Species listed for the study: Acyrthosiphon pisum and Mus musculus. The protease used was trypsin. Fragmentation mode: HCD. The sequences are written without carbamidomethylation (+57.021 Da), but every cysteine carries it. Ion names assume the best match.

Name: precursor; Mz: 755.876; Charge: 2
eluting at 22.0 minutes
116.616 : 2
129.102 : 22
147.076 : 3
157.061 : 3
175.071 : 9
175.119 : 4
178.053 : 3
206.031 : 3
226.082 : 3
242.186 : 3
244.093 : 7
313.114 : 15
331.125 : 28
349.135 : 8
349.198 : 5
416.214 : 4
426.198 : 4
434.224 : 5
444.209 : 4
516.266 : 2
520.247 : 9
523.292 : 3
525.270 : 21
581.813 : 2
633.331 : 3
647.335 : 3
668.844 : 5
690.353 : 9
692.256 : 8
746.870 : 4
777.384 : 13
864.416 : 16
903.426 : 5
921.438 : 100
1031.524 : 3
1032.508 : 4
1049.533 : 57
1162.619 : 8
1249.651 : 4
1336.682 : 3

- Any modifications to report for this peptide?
  No reportable modification.

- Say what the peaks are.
  147.076 is a(2) | 157.061 is b(2)-H2O | 175.071 is b(2) | 175.119 is y(1) | 242.186 is int(IK) | 244.093 is b(3)-H2O | 331.125 is b(4)-H2O | 349.135 is b(4) | 444.209 is b(5)-H2O | 516.266 is y(12)-H2O++ | 520.247 is y(6) | 525.270 is y(12)++ | 581.813 is y(13)++ | 633.331 is y(7) | 647.335 is b(7) | 668.844 is y(15)++ | 690.353 is y(8) | 746.870 is prec-H2O++ | 777.384 is y(9) | 864.416 is y(10) | 903.426 is y(11)-H2O | 921.438 is y(11) | 1031.524 is y(12)-H2O | 1032.508 is y(12)-NH3 | 1049.533 is y(12) | 1162.619 is y(13) | 1249.651 is y(14) | 1336.682 is y(15)

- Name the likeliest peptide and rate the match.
  SSSSIKGSSGLGGGSSR (prob. 0.99)

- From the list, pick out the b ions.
  b2, b4 and b7.